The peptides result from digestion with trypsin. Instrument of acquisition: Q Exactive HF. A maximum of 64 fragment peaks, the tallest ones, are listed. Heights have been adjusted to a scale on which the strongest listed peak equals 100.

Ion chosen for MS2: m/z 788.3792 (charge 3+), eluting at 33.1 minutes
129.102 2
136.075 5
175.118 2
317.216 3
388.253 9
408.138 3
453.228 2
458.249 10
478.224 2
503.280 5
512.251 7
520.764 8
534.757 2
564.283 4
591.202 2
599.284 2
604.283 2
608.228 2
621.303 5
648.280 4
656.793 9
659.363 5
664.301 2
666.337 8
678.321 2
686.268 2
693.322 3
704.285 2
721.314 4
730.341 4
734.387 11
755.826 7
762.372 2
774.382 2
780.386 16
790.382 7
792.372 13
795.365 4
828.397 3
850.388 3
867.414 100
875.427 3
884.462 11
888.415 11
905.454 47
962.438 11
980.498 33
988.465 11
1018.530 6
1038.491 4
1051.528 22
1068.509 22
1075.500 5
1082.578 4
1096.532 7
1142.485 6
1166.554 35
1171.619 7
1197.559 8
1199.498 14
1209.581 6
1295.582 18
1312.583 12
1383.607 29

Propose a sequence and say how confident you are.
{"LGAANHGLGNYEDAISNYDAGLK": 0.99}

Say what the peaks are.
129.102: y1-H2O+, 136.075: imm Y, 317.216: y3+, 388.253: y4+, 408.138: int(YED), 453.228: b10++, 478.224: int(ISNY), 503.280: y5+, 534.757: b11++, 564.283: b6+, 599.284: b12++, 604.283: b7-NH3+, 621.303: b7+, 648.280: b13-NH3++, 656.793: b13++, 666.337: y6+, 721.314: y13-NH3++, 734.387: b8+, 762.372: y7-H2O+, 774.382: b9-NH3+, 780.386: y7+, 792.372: b16++, 850.388: y8-NH3+, 867.414: y8+, 888.415: b10-NH3+, 905.454: b10+, 980.498: y9+, 1051.528: y10+, 1068.509: b11+, 1166.554: y11+, 1197.559: b12+, 1295.582: y12+, 1312.583: b13+, 1383.607: b14+

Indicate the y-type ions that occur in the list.
y3, y4, y5, y6, y7, y8, y9, y10, y11 and y12.